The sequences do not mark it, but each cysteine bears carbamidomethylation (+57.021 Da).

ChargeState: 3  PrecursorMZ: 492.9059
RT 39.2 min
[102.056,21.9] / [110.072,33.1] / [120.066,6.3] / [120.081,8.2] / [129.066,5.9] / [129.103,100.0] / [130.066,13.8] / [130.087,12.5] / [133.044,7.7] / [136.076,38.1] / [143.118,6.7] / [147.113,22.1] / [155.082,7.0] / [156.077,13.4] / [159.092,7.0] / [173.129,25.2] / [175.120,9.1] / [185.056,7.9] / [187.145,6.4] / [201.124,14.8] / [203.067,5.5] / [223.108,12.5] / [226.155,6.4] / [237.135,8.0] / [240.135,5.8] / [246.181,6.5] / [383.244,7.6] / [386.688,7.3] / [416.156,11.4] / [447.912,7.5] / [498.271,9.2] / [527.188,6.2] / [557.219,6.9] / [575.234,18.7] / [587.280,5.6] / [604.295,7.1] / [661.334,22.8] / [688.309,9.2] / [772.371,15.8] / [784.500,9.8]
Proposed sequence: DDKSELQYDHVK - high, 99%
Precursor mass error: +4.5 ppm; Intensity explained: 63%; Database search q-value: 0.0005; Precursor neutral mass: 1475.696 Da; Order not fixed by the main ion series: D1-E5
Identified fragments:
m/z 102.056: E immonium
m/z 110.072: H immonium
m/z 129.103: y1-H2O+
m/z 130.087: y1-NH3+
m/z 136.076: Y immonium
m/z 147.113: y1+
m/z 203.067: a2+
m/z 246.181: y2+
m/z 383.244: y3+
m/z 386.688: y6-NH3++
m/z 416.156: internal YDH
m/z 498.271: y4+
m/z 557.219: b5-H2O+
m/z 575.234: b5+
m/z 661.334: y5+
m/z 688.309: b6+
m/z 772.371: y6-NH3+

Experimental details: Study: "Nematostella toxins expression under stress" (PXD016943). Sampled organism(s): Nematostella vectensis. Protein cleavage by trypsin. The instrument in this experiment was Q Exactive; ions were fragmented by HCD.